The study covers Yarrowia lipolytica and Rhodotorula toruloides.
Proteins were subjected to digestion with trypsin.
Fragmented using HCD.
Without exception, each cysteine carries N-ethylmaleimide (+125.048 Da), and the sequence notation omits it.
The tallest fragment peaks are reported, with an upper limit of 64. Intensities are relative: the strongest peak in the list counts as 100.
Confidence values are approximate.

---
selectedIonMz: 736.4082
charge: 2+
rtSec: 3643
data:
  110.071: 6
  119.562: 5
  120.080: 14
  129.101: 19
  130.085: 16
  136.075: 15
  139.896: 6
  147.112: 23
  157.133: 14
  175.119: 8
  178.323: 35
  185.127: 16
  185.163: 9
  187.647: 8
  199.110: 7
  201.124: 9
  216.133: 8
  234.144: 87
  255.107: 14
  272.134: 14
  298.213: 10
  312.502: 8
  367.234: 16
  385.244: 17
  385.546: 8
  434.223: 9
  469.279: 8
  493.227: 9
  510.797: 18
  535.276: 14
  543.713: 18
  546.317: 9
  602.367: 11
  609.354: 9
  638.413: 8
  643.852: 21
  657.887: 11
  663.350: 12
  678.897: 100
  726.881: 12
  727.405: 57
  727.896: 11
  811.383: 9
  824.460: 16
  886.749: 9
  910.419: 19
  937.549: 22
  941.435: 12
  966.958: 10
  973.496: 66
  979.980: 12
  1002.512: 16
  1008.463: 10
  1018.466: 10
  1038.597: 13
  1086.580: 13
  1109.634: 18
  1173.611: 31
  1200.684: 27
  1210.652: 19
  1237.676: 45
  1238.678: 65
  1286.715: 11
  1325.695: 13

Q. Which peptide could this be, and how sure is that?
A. DRPAALSLLTAESK
Match confidence: near certain, 99%

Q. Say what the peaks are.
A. y13++ (678.897); y2 (234.144); b12 (1238.678); p-H2O++ (727.405); y12 (1200.684); y1 (147.112); b9 (937.549); y1-H2O (129.101); b10-H2O++ (510.797); b11 (1109.634); internal ALSL (385.244); y1-NH3 (130.085); internal AL (185.127); b8 (824.460); b2-NH3 (255.107); internal AL-CO (157.133); y5 (535.276); b2 (272.134); b13 (1325.695); b10 (1038.597); b13++ (663.350); p-NH3++ (727.896); y4 (434.223); internal LS (201.124); b11-H2O++ (546.317); y2-H2O (216.133); b9++ (469.279)

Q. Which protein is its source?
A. P-loop containing nucleoside triphosphate hydrolase protein (FGENESH: predicted gene_2.371, A0A0K3CDV6, Rhodotorula toruloides), residues 619 to 632.

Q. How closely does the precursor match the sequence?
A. By calculation the m/z is 736.4094, which means an error of -1.6 ppm.

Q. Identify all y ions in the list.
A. y1, y2, y4, y5, y12 and y13.